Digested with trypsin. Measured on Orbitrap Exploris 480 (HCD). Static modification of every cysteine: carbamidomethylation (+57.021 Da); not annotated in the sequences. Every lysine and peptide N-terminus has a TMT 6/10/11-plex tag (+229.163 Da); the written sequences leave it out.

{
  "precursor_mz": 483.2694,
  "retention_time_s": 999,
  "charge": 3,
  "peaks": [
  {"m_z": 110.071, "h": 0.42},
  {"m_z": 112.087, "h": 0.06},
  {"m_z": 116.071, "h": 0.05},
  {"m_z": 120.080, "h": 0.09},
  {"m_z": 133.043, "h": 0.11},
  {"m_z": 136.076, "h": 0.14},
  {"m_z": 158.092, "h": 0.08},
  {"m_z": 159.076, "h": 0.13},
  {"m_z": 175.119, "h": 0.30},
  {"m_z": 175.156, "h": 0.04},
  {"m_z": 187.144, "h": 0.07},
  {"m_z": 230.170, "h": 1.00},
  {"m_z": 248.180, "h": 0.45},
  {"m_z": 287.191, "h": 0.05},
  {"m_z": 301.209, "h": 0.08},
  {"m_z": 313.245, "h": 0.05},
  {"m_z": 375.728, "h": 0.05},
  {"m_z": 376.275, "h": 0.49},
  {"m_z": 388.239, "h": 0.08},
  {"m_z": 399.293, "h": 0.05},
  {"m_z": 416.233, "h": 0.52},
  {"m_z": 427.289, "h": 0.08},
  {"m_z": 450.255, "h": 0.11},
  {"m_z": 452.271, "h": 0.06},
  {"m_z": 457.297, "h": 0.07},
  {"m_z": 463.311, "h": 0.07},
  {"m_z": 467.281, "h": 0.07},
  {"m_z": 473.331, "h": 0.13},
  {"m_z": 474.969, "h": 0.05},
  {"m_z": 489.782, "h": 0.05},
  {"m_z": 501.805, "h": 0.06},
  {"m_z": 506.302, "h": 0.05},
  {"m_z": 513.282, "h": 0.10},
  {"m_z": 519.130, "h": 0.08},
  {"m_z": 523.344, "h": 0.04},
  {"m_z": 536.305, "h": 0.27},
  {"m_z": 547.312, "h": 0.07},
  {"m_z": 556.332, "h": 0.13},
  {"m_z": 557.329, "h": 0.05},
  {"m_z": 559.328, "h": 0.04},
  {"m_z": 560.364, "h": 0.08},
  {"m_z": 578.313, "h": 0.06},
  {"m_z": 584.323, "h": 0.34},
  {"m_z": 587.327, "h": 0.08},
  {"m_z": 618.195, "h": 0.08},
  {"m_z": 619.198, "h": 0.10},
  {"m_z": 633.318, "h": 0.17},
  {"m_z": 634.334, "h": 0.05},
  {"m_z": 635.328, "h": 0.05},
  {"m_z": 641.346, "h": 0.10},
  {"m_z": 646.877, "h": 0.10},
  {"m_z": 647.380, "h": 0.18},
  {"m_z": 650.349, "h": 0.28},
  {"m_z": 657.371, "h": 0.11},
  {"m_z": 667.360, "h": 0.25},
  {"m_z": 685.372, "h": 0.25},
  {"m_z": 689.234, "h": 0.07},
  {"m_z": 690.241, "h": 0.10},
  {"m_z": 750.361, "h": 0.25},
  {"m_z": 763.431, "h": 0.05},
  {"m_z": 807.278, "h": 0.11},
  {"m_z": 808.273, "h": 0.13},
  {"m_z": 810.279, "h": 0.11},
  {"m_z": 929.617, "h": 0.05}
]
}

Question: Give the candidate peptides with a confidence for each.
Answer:
#1 GEPATLNCK: 99%

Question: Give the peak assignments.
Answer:
230.170,whole tag
416.233,b(2)
376.275,y(1)
584.323,b(4)
650.349,y(3)
536.305,y(2)
667.360,b(5)-H2O
685.372,b(5)
633.318,y(3)-NH3
556.332,a(4)
133.043,imm C(cam)
513.282,b(3)
388.239,a(2)
287.191,b(1)
763.431,y(4)

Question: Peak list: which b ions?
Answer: b1, b2, b3, b4 and b5.

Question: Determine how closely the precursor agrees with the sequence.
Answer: Since the calculated m/z is 483.2708, the error works out to -2.9 ppm.

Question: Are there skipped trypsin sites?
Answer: There are none.

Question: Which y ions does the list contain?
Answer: y1, y2, y3 and y4.